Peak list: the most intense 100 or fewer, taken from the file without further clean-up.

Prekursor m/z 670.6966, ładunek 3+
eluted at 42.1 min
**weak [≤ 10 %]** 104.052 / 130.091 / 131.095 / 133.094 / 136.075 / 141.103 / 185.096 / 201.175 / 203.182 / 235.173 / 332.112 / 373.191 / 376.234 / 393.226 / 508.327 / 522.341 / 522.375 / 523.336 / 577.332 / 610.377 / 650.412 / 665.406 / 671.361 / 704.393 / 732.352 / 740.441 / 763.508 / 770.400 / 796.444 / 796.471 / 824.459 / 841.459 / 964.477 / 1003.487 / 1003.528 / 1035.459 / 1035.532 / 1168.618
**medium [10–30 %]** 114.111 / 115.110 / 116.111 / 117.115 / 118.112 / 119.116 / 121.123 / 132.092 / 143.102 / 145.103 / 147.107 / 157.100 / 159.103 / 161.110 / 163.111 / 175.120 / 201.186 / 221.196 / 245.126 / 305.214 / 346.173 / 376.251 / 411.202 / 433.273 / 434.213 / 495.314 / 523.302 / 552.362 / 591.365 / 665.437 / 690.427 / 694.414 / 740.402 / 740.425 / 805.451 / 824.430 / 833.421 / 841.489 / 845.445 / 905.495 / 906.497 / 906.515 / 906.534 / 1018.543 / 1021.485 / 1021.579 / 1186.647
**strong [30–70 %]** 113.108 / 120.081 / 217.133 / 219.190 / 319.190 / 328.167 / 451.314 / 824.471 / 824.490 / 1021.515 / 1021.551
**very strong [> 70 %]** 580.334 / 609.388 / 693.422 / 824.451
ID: [iTRAQ8plex]-AFGLMPFTTMGTK[iTRAQ8plex], 0.98
Backbone bonds with an ion: 9 of 12
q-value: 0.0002
Measured neutral mass: 2009.068 Da
Residues whose order the peaks leave open: F2-G3, P6-T8
Explained peaks: 104.052 Imm-M | 113.108 tag reporter | 114.111 tag reporter | 115.110 tag reporter | 116.111 tag reporter | 117.115 tag reporter | 118.112 tag reporter | 119.116 tag reporter | 305.214 intact tag | 328.167 internal PFT-H2O | 346.173 internal PFT | 376.251 b1 | 451.314 y1 | 495.314 a2 | 552.362 y2 | 580.334 b3 | 591.365 y3-H2O | 609.388 y3 | 693.422 b4 | 740.425 y4 | 796.471 a5 | 824.451 y5-NH3 | 824.459 b5 | 841.489 y5 | 1168.618 y8-H2O | 1186.647 y8

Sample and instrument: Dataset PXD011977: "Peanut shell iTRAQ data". The origin of the sample is Arachis hypogaea. Experimental condition: run type: fraction series; material: shell; extract: high-pH reversed-phase peptide fraction; itraq channels: mixed treatment conditions. Proteins were cut into peptides with trypsin. Recorded on TripleTOF 5600.